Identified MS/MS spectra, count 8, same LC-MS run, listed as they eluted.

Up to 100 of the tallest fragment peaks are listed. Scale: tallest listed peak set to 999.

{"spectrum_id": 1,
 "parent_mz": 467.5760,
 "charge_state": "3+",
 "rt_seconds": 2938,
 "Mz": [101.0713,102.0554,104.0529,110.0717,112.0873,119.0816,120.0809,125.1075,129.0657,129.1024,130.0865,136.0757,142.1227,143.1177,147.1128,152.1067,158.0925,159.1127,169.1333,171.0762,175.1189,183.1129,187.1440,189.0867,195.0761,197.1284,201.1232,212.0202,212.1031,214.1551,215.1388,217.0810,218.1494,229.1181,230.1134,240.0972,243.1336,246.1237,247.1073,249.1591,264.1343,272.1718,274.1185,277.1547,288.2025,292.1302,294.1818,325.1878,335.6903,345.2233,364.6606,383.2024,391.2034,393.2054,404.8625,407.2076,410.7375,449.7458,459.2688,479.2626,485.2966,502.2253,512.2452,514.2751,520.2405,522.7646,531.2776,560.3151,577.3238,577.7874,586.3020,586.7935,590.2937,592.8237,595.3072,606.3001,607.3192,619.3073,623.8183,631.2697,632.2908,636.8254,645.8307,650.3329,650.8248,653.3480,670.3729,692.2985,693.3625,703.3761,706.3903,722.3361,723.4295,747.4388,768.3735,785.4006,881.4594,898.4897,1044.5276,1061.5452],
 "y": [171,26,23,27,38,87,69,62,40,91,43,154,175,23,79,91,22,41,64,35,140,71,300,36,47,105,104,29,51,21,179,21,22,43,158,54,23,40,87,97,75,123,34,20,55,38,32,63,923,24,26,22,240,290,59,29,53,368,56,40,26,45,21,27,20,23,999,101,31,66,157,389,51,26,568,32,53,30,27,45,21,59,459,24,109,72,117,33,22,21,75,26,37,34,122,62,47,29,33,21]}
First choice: TDEREPLTNAVR - 0.90
Mods: none; Chemical formula: C57H97N19O22; Protein: Contactin-associated protein-like 5 (CNTNAP5, Q8WYK1); Organism: Homo sapiens; Neutral mass: 1399.706 Da; Residues the ladder does not order: E3-R4, A10-V11
Peak assignments: 102.0554 [immonium E] | 112.0873 [immonium R-NH3] | 158.0925 [y1-NH3] | 175.1189 [y1] | 189.0867 [a2] | 217.0810 [b2] | 345.2233 [y3] | 364.6606 [b6^2] | 459.2688 [y4] | 502.2253 [b4] | 520.2405 [b9-NH3^2] | 560.3151 [y5] | 592.8237 [y10^2] | 631.2697 [b5] | 650.3329 [y11^2]

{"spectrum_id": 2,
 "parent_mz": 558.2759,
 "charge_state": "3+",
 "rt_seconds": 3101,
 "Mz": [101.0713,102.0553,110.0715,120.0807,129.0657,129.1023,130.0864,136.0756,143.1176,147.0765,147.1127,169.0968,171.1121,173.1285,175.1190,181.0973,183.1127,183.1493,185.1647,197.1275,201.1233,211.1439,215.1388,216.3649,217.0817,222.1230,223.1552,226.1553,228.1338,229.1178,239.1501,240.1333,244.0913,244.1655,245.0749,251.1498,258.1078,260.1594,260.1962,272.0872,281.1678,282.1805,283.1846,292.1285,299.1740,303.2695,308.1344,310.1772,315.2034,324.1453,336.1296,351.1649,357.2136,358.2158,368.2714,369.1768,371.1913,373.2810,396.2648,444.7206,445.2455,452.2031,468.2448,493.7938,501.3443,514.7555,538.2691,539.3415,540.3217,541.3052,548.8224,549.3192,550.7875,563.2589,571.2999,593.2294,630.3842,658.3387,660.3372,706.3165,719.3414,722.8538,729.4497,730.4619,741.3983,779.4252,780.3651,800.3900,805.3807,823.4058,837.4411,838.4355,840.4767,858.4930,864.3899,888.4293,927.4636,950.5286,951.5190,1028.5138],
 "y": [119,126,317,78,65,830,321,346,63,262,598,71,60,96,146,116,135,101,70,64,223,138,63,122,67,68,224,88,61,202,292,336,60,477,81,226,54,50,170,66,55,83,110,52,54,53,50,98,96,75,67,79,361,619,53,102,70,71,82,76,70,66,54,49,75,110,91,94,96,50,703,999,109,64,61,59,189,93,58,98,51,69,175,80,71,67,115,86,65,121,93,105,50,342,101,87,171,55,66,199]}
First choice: IDESSLTGESDHVRK - 0.99
Mods: none; Chemical formula: C68H113N21O28; Protein: Plasma membrane calcium-transporting ATPase 3 (ATP2B3, Q16720); Organism: Homo sapiens; Neutral mass: 1671.806 Da; Residues the ladder does not order: G8-E9, S10-D11, H12-R14
Peak assignments: 102.0553 [immonium E] | 110.0715 [immonium H] | 129.1023 [y1-H2O] | 130.0864 [y1-NH3] | 147.1127 [y1] | 201.1233 [a2] | 229.1178 [b2] | 514.7555 [y9^2] | 539.3415 [y4] | 571.2999 [y10^2] | 658.3387 [y12^2] | 722.8538 [y13^2] | 741.3983 [y6] | 780.3651 [y14^2] | 927.4636 [y8] | 1028.5138 [y9]

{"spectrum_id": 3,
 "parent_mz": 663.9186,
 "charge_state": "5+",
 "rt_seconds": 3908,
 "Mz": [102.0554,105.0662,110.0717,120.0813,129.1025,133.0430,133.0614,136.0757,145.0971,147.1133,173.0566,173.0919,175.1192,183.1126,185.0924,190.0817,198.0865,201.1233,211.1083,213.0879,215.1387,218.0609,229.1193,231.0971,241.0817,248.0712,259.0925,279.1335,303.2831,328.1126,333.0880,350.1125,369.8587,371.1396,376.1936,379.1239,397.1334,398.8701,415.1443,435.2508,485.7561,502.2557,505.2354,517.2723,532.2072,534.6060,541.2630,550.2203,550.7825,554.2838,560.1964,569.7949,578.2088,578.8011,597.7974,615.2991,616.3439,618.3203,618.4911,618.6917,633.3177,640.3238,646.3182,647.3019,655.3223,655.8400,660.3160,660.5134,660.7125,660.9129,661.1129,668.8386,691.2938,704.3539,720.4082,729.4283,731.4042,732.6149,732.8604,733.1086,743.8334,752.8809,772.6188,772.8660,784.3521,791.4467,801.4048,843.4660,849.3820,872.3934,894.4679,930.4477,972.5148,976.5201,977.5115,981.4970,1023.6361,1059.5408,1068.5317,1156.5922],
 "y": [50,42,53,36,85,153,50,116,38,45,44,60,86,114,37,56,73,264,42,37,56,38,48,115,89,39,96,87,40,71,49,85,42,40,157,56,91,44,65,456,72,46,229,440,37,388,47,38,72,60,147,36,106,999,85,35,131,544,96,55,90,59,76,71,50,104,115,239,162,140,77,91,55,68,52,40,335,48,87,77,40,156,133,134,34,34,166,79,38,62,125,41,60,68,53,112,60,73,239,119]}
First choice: EVC[+57.0215]GDQIKGPDKEEEPPAAASHGQGWRPGGR - 0.90
Mods: carbamidomethylation on C3; Chemical formula: C139H215N45O48S; Protein: Isoform 3 of Seipin (BSCL2, Q96G97-4); Organism: Homo sapiens; Neutral mass: 3314.557 Da; Residues the ladder does not order: E1-V2, C3-K8, G9-E15, G23-G30
Peak assignments: 102.0554 [a1] | 110.0717 [immonium H] | 133.0430 [immonium C(cam)] | 175.1192 [y1] | 201.1233 [a2] | 211.1083 [b2-H2O] | 229.1193 [b2] | 333.0880 [int. C[+57.0215]GD] | 369.8587 [y10^3] | 371.1396 [b3-H2O] | 398.8701 [y11^3] | 485.7561 [y9^2] | 502.2557 [y15^3] | 534.6060 [y16^3] | 554.2838 [y10^2] | 597.7974 [y11^2] | 633.3177 [y12^2] | 655.3223 [b12-H2O^2] | 660.3160 [precursor-H2O^5] | 660.5134 [precursor-NH3^5] | 660.7125 [precursor-NH3^5+i] | 660.9129 [precursor-NH3^5+2i] | 661.1129 [precursor-NH3^5+3i] | 668.8386 [y13^2] | 704.3539 [y14^2] | 752.8809 [y15^2] | 784.3521 [b14-H2O^2] | 801.4048 [y16^2] | 849.3820 [b15-NH3^2] | 930.4477 [b8]
Looks chimeric with: ATPSENLVPSSAR [z=2] - 173.0919 [b2] | 517.2723 [y5] | 616.3439 [y6] | 729.4283 [y7] | 843.4660 [y8] | 972.5148 [y9] | 1059.5408 [y10] | 1156.5922 [y11]

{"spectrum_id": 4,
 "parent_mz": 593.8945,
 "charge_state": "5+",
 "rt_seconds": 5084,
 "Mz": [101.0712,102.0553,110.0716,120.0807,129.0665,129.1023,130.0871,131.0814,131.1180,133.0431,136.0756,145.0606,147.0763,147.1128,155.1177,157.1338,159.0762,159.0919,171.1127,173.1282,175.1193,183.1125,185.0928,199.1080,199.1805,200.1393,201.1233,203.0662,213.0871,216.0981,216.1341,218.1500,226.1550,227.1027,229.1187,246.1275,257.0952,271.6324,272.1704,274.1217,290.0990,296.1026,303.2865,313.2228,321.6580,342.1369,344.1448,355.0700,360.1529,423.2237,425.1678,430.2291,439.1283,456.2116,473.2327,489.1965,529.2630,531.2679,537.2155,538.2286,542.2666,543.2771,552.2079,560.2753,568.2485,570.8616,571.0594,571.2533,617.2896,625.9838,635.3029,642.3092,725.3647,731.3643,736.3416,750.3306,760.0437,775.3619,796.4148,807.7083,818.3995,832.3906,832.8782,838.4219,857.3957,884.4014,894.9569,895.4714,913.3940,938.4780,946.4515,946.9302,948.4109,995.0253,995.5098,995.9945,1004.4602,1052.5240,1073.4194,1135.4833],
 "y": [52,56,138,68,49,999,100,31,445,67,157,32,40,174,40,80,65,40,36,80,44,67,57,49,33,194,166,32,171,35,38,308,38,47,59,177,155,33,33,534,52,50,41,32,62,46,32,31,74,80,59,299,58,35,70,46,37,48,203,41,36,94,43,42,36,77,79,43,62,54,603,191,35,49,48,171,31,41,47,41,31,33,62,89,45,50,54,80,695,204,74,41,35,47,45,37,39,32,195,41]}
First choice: TGSNISGASSDISLDEQYKHQLEETKK - 0.99
Mods: none; Chemical formula: C124H201N35O49; Protein: Oxysterol-binding protein 1 (OSBP, P22059); Organism: Homo sapiens; Neutral mass: 2964.436 Da; Residues the ladder does not order: T1-G2, S3-N4, D15-K26
Peak assignments: 101.0712 [immonium Q] | 102.0553 [immonium E] | 110.0716 [immonium H] | 129.1023 [y1-H2O] | 130.0871 [y1-NH3] | 131.0814 [a2] | 136.0756 [immonium Y] | 147.1128 [y1] | 159.0762 [b2] | 342.1369 [b4-H2O] | 360.1529 [b4] | 456.2116 [b5-NH3] | 473.2327 [b5] | 542.2666 [b6-H2O] | 560.2753 [b6] | 617.2896 [b7] | 625.9838 [y15^3] | 760.0437 [y19^3] | 775.3619 [b9] | 838.4219 [y13^2] | 894.9569 [y14^2] | 938.4780 [y15^2] | 995.0253 [y16^2] | 995.5098 [y8-NH3] | 1052.5240 [y17^2]
Looks chimeric with: LC[+57.0215]YDPDFEK [z=2] - 274.1217 [b2] | 423.2237 [y3] | 635.3029 [y5] | 750.3306 [y6] | 913.3940 [y7] | 1073.4194 [y8]

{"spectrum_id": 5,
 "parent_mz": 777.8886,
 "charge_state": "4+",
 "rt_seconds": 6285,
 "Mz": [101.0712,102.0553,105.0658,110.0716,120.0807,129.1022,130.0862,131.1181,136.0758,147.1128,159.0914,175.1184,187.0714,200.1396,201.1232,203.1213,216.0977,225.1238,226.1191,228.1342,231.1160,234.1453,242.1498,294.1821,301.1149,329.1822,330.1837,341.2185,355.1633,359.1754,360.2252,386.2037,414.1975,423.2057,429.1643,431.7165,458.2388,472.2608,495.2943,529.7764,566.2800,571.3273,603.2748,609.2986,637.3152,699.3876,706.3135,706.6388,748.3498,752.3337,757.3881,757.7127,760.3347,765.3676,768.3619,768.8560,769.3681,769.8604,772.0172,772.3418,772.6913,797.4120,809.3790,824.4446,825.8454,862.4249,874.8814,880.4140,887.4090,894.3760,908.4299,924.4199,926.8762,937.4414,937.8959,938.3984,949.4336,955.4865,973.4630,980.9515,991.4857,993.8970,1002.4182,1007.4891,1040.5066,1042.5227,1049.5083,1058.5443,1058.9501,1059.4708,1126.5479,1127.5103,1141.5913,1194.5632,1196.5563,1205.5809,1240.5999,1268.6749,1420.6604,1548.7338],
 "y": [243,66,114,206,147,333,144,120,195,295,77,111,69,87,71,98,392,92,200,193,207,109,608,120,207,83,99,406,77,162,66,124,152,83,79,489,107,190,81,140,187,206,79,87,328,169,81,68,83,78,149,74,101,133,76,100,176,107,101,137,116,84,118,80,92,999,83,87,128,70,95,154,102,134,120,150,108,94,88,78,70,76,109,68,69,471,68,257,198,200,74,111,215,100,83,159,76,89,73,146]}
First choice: IQVMVQPSEDIVRPENGPEQPQAGSSTSK - 0.90
Mods: none; Chemical formula: C130H214N38O48S; Protein: Sodium- and chloride-dependent GABA transporter 1 (SLC6A1, P30531); Organism: Homo sapiens; Neutral mass: 3107.525 Da; Residues the ladder does not order: I1-Q2, P7-Q20, G24-T27
Peak assignments: 101.0712 [immonium Q] | 102.0553 [immonium E] | 129.1022 [y1-H2O] | 130.0862 [y1-NH3] | 147.1128 [y1] | 216.0977 [int. AGS] | 225.1238 [b2-NH3] | 234.1453 [y2] | 242.1498 [b2] | 301.1149 [int. ENG] | 330.1837 [int. VMV] | 341.2185 [b3] | 355.1633 [int. PEQ] | 359.1754 [int. QVM] | 423.2057 [y9-NH3^2] | 429.1643 [int. PSED] | 431.7165 [y9^2] | 472.2608 [b4] | 566.2800 [y6] | 571.3273 [b5] | 637.3152 [y7] | 699.3876 [b6] | 748.3498 [y8-NH3] | 765.3676 [y8] | 862.4249 [y9] | 973.4630 [y10-NH3] | 1040.5066 [y20-NH3^2] | 1205.5809 [y23^2]

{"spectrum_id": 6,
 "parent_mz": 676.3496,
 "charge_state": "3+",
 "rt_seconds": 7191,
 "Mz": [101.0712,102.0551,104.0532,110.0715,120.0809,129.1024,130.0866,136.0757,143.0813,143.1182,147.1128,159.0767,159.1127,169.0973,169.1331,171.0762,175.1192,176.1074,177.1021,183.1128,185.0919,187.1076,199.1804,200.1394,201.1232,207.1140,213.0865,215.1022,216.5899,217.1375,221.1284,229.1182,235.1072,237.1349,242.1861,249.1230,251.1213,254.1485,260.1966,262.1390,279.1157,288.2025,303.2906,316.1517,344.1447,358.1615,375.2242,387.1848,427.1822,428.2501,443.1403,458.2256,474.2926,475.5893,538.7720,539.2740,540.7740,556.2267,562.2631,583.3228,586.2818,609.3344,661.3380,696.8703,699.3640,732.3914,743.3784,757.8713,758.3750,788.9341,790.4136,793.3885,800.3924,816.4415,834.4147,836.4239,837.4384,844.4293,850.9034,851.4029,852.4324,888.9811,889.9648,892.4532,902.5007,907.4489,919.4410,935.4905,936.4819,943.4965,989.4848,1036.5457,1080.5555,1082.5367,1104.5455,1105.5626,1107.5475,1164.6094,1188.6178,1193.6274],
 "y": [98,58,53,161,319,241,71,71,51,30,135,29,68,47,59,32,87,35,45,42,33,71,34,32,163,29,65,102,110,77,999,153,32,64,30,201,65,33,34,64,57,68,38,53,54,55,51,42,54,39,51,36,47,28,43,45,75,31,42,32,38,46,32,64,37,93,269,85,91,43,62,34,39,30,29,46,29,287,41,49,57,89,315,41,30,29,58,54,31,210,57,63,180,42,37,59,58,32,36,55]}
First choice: TFSDLAAQLHVTPGSAQQR - 0.99
Mods: none; Chemical formula: C87H139N27O29; Protein: Bcl-2-like protein 2 (BCL2L2, Q92843); Organism: Homo sapiens; Neutral mass: 2026.027 Da; Residues the ladder does not order: T1-F2, S3-D4, A7-Q8, P13-Q18
Peak assignments: 101.0712 [immonium Q] | 110.0715 [immonium H] | 120.0809 [immonium F] | 143.0813 [int. AA] | 159.0767 [int. SA] | 175.1192 [y1] | 183.1128 [int. VT-H2O] | 201.1232 [int. VT] | 207.1140 [int. FS-CO] | 221.1284 [a2] | 229.1182 [int. DL] | 235.1072 [int. FS] | 237.1349 [int. HV] | 249.1230 [b2] | 316.1517 [int. SDL] | 387.1848 [int. SDLA] | 540.7740 [y10^2] | 696.8703 [y13^2] | 732.3914 [y14^2] | 743.3784 [y7] | 788.9341 [y15^2] | 837.4384 [y16-H2O^2] | 844.4293 [y8] | 889.9648 [y17^2] | 943.4965 [y9] | 1080.5555 [y10] | 1193.6274 [y11]

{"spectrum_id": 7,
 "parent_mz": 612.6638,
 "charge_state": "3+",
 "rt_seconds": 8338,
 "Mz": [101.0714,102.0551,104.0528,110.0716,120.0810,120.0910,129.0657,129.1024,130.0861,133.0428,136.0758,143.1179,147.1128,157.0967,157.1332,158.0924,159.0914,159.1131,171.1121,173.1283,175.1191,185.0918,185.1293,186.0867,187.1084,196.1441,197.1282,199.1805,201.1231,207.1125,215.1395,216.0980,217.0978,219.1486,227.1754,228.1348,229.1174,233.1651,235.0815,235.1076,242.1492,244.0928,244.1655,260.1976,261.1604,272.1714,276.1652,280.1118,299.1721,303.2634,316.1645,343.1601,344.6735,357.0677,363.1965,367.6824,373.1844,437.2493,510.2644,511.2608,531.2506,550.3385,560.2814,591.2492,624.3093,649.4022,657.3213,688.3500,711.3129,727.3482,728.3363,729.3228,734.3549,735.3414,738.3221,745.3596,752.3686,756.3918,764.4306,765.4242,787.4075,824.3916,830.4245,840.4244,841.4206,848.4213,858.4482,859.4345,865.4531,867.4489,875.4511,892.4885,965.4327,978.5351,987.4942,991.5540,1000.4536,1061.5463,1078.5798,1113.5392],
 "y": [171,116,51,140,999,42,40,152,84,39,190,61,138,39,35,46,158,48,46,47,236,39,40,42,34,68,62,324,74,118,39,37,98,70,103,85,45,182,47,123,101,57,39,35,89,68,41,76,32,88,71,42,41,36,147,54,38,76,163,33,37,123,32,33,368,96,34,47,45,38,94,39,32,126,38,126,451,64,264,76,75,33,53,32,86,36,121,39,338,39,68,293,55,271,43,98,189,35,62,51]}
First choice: LFNGQQGIIIQNFSTR - 0.99
Mods: none; Chemical formula: C82H130N24O24; Protein: Neuronal growth regulator 1 (NEGR1, Q7Z3B1); Organism: Homo sapiens; Neutral mass: 1834.970 Da; Residues the ladder does not order: L1-F2, N3-Q5
Peak assignments: 101.0714 [immonium Q] | 120.0810 [immonium F] | 143.1179 [int. GI-CO] | 158.0924 [y1-NH3] | 171.1121 [int. GI] | 175.1191 [y1] | 186.0867 [int. GQ] | 199.1805 [int. II-CO] | 207.1125 [int. FS-CO] | 217.0978 [int. FS-H2O] | 227.1754 [int. II] | 233.1651 [a2] | 235.1076 [int. FS] | 242.1492 [int. IQ] | 261.1604 [b2] | 276.1652 [y2] | 299.1721 [int. QGI] | 363.1965 [y3] | 367.6824 [y6-H2O^2] | 510.2644 [y4] | 560.2814 [b5] | 624.3093 [y5] | 688.3500 [b6] | 727.3482 [b7-H2O] | 728.3363 [b7-NH3] | 734.3549 [y6-H2O] | 735.3414 [y6-NH3] | 745.3596 [b7] | 752.3686 [y6] | 840.4244 [b8-H2O] | 841.4206 [b8-NH3] | 848.4213 [y7-NH3] | 858.4482 [b8] | 865.4531 [y7] | 978.5351 [y8]

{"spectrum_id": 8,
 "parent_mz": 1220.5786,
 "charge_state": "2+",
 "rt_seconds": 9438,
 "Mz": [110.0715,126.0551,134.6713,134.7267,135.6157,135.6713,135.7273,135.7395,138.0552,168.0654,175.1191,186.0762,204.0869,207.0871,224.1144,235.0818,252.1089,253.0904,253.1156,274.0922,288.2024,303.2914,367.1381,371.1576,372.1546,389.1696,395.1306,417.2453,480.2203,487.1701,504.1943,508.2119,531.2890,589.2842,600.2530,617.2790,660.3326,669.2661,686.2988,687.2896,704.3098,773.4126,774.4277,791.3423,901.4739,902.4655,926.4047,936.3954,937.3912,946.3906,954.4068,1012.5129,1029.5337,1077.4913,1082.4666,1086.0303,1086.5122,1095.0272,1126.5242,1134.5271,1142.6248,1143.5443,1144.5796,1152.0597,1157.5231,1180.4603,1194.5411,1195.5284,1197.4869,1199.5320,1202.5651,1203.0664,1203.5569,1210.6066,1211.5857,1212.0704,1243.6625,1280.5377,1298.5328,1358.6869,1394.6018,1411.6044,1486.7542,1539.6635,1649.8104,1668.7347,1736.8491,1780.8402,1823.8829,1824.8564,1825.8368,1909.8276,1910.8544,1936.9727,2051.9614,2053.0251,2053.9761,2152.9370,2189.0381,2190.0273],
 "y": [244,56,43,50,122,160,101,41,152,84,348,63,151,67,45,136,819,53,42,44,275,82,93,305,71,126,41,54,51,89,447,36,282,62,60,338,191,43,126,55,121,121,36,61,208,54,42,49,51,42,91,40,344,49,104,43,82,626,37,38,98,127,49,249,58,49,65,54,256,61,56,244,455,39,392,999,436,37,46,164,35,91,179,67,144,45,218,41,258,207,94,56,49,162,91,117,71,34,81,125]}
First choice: HNHDLSSYQDTIQQLENELR - 0.99
Mods: none; Chemical formula: C102H158N32O38; Protein: Neurofilament medium polypeptide (NEFM, P07197); Organism: Homo sapiens; Neutral mass: 2439.143 Da; Residues the ladder does not order: none
Peak assignments: 110.0715 [immonium H] | 175.1191 [y1] | 224.1144 [a2] | 235.0818 [b2-NH3] | 252.1089 [b2] | 288.2024 [y2] | 367.1381 [int. NHD] | 371.1576 [b3-H2O] | 389.1696 [b3] | 417.2453 [y3] | 480.2203 [int. NHDL] | 487.1701 [b4-NH3] | 504.1943 [b4] | 531.2890 [y4] | 589.2842 [a5] | 600.2530 [b5-NH3] | 617.2790 [b5] | 660.3326 [y5] | 686.2988 [b6-H2O] | 687.2896 [b6-NH3] | 704.3098 [b6] | 773.4126 [y6] | 791.3423 [b7] | 901.4739 [y7] | 926.4047 [a8] | 936.3954 [b8-H2O] | 937.3912 [b8-NH3] | 954.4068 [b8] | 1012.5129 [y8-NH3] | 1029.5337 [y8] | 1082.4666 [b9] | 1086.0303 [y18-H2O^2] | 1086.5122 [y18-NH3^2] | 1095.0272 [y18^2] | 1142.6248 [y9] | 1143.5443 [y19-NH3^2] | 1152.0597 [y19^2] | 1180.4603 [b10-NH3] | 1197.4869 [b10] | 1211.5857 [precursor-H2O^2] | 1212.0704 [precursor-NH3^2] | 1243.6625 [y10] | 1280.5377 [b11-H2O] | 1298.5328 [b11] | 1358.6869 [y11] | 1394.6018 [b12-NH3] | 1411.6044 [b12] | 1486.7542 [y12] | 1539.6635 [b13] | 1649.8104 [y13] | 1736.8491 [y14] | 1780.8402 [b15] | 1823.8829 [y15] | 1936.9727 [y16] | 2051.9614 [y17] | 2152.9370 [b18] | 2189.0381 [y18] | 2190.0273 [y18+i]

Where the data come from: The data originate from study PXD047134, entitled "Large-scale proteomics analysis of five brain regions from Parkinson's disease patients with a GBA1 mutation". The specimen is from Homo sapiens. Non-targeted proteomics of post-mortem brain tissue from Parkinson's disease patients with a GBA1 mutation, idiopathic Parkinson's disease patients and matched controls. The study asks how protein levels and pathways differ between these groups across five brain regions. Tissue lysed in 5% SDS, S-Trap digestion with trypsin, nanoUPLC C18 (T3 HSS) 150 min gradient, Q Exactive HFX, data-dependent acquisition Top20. Experimental condition: material: brain tissue; clinical group: idiopathic Parkinson's disease. The proteins were cleaved with trypsin. Note that fragmentation was by HCD.